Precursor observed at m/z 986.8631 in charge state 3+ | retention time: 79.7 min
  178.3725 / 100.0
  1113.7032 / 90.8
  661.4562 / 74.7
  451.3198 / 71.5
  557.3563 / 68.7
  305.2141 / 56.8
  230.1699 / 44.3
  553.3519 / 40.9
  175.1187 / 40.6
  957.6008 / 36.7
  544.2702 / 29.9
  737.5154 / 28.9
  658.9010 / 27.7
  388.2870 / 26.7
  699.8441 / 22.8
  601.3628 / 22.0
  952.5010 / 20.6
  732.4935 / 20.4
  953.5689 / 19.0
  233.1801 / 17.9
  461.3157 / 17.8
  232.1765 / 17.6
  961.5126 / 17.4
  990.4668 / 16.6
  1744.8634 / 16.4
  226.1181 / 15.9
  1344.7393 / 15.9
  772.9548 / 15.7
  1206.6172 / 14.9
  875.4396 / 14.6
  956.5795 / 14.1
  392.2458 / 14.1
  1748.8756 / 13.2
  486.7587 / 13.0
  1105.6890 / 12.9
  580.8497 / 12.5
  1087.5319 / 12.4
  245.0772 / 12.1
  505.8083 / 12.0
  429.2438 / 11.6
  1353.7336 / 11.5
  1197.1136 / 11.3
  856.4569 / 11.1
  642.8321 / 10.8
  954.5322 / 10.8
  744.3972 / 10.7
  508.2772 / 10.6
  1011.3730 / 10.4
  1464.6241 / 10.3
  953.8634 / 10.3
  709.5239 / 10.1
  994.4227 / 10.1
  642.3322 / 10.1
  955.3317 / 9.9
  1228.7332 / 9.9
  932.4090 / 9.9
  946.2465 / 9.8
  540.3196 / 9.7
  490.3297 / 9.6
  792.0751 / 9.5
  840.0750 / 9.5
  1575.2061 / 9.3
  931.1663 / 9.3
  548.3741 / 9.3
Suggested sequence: (tmtpro)-RK(tmtpro)PDQT(ph)LDEDDPGAAPLK(tmtpro) - 90%
Molecular formula: C107[13C]21H212N27[15N]6O43P; Calculated monoisotopic mass: 2957.5681 Da; Bonds covered: 6 of 17; Protein's organism: Mus musculus
Fragment assignments: int. PGA 226.1181 | cleaved tag 305.2141 | y1 451.3198 | b1 461.3157 | b4^2+ 553.3519 | b6-H3PO4^2+ 658.9010 | y3 661.4562 | y4 732.4935 | b8-H3PO4^2+ 772.9548 | b11-H3PO4^2+ 952.5010 | y7 957.6008 | b4 1105.6890

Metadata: Taxonomy: Mus musculus. Sample conditions: material: pancreas tissue; extract: phosphopeptide enrichment (Fe-NTA). Protease: trypsin. The mass spectrometer used was Orbitrap Fusion Lumos, with HCD as the fragmentation method.